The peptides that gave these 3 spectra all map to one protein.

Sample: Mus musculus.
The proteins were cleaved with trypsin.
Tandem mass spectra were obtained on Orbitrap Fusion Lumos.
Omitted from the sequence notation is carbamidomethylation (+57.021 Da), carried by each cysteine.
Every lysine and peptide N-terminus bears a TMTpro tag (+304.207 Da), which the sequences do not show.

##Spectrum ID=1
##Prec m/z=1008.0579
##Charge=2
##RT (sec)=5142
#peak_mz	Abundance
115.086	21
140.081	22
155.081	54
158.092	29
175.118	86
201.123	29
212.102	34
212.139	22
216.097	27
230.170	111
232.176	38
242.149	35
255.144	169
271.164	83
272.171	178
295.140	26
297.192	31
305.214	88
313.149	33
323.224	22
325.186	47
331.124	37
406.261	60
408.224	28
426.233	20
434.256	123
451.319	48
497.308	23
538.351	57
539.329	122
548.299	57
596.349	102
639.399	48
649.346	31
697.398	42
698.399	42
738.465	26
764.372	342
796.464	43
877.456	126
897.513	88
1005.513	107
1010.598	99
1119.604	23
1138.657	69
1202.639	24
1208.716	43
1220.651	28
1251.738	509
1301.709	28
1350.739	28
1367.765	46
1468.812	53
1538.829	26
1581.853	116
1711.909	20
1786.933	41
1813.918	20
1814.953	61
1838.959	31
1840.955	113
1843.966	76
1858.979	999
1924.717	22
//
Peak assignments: 175.12 is y(1) | 272.17 is y(2) | 539.33 is y(5) | 596.35 is y(6) | 697.40 is y(7) | 796.46 is y(8) | 897.51 is y(9) | 1010.60 is y(10) | 1138.66 is y(11) | 1251.74 is y(12) | 1581.85 is y(15) | 434.26 is b(1) | 548.30 is b(2) | 649.35 is b(3) | 764.37 is b(4) | 877.46 is b(5) | 1005.51 is b(6) | 158.09 is y(1)-17 | 255.14 is y(2)-17 | 406.26 is a(1) | 155.08 is int GP | 201.12 is int TV | 212.10 is int GPG | 216.10 is int NT | 242.15 is int IQ | 313.15 is int TGPG | 325.19 is int GPGI | 331.12 is int NTD | 305.21 is whole tag
Hits: {"ENTDIQLTVTGPGIPR": 0.99}

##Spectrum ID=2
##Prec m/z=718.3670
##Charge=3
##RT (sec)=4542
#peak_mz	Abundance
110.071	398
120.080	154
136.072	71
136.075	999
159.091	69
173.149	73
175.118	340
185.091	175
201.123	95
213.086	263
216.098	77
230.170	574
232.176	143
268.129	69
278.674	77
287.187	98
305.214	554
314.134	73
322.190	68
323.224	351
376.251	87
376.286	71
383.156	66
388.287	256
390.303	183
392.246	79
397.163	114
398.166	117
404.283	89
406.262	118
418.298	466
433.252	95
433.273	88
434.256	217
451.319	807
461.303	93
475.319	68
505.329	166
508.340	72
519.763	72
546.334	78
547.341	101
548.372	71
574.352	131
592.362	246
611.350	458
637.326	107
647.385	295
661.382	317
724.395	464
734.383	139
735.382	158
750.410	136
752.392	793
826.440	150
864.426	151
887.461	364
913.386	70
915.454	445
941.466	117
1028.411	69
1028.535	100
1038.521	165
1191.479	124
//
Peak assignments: 451.32 is y(1) | 611.35 is y(2) | 826.44 is y(4) | 941.47 is y(5) | 1038.52 is y(6) | 519.76 is y(6)^2 | 418.30 is b(1) | 505.33 is b(2) | 592.36 is b(3) | 752.39 is b(4) | 915.45 is b(5) | 1028.54 is b(6) | 574.35 is b(3)-18 | 734.38 is b(4)-18 | 390.30 is a(1) | 724.40 is a(4) | 887.46 is a(5) | 185.09 is int SP | 201.12 is int LS | 213.09 is int PD | 216.10 is int TN | 314.13 is int PDT | 136.08 is imm(Y) | 305.21 is whole tag
Hits: {"LSSCYLSPDTNCK": 0.99}
Likely interfering peptide: DSIDEVYDTEEYSER, charge 3, m/z 718.66; its peaks: 175.12 is y(1) | 735.38 is b(4) | 864.43 is b(5) | 913.39 is y(7) | 1028.41 is y(8) | 1191.48 is y(9)

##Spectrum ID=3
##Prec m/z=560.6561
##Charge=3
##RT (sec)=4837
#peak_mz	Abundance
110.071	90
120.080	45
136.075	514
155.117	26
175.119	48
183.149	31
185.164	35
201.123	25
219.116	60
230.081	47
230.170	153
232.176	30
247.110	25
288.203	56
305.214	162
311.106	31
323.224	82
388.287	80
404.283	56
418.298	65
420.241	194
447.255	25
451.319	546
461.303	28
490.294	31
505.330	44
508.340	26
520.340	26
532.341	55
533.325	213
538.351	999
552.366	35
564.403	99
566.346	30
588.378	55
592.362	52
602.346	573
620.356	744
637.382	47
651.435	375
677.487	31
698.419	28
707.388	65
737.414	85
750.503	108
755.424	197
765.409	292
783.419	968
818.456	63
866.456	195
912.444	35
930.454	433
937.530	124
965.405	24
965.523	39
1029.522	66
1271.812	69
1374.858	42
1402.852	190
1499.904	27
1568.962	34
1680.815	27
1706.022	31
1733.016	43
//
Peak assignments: 451.32 is y(1) | 538.35 is y(2) | 651.44 is y(3) | 750.50 is y(4) | 420.24 is b(1) | 533.33 is b(2) | 620.36 is b(3) | 783.42 is b(4) | 930.45 is b(5) | 1029.52 is b(6) | 520.34 is y(2)-18 | 602.35 is b(3)-18 | 765.41 is b(4)-18 | 866.46 is b(5)-64 | 912.44 is b(5)-18 | 965.52 is b(6)-64 | 505.33 is a(2) | 592.36 is a(3) | 755.42 is a(4) | 201.12 is int LS | 219.12 is int M[+15.9949]V-28 | 247.11 is int M[+15.9949]V | 311.11 is int YM[+15.9949] | 136.08 is imm(Y) | 305.21 is whole tag
Hits: {"DLSYM[+15.9949]VISK": 0.99}

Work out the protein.
CD109 antigen (Cd109, Q8R422).

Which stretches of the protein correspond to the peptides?
DLSYMVISK (497-505), ENTDIQLTVTGPGIPR (1202-1217), LSSCYLSPDTNCK (1401-1413).

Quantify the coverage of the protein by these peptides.
The peptides include 38 of the 1442 residues of the protein (3%).